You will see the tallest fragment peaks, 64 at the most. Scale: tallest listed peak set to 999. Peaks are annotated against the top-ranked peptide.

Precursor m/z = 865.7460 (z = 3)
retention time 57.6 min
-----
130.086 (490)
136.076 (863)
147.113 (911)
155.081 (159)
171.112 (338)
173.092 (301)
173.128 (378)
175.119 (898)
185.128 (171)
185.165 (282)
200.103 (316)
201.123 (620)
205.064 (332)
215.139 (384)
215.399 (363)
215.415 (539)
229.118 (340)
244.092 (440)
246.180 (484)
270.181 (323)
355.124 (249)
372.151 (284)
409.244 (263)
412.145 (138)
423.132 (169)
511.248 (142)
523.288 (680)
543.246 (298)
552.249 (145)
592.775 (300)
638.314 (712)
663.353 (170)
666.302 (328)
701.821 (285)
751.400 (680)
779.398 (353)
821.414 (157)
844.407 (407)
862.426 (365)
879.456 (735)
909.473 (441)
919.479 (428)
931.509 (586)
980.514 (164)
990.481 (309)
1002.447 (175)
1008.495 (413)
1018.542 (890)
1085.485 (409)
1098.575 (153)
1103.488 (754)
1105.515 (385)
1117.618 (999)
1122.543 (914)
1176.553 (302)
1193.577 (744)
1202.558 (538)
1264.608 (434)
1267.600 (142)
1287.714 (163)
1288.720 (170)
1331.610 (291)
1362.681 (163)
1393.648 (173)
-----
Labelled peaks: y1 147.11, y2 246.18, y3 409.24, y4 523.29, y5 638.31, y6 751.40, y7 879.46, y8 1008.50, y9 1122.54, y10 1193.58, y11 1264.61, y12 1393.65, b2 205.06, b3 423.13, b9 1002.45, b10 1103.49, b10²⁺ 552.25, b11 1202.56, b12 1331.61, b12²⁺ 666.30, b13²⁺ 701.82, y1-NH3 130.09, y7-NH3 862.43, y8-H2O 990.48, y9-NH3 1105.52, y10-NH3 1176.55, b10-H2O 1085.49, b10-H2O²⁺ 543.25, b11-H2O²⁺ 592.78, b12-CH4SO 1267.60, p-CH4SO³⁺ 844.41, int(GP) 155.08, int(TA) 173.09, int(TV-CO) 173.13, int(TV) 201.12, int(VE) 229.12, int(NE) 244.09, int(NEQ) 372.15, imm. Y 136.08
Assignment: GM[+15.9949]W[+31.9898]GPRPTATVEAANEQLDNYVK
Reliability: probable, 90%
Close rivals: none found
Modifications: oxidation on M2 and dioxidation on W3
Matched intensity: 65%
Backbone bonds with an ion: 16 of 22
Residues the ladder does not order: G1-M2, G4-A9

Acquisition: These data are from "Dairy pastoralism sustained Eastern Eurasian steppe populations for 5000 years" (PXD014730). Conditions of this sample: organism: Homo sapiens (ancient); material: dental calculus; extract: demineralized, SP3 protein extraction. The sample was digested using trypsin. The mass spectrometer was Q Exactive.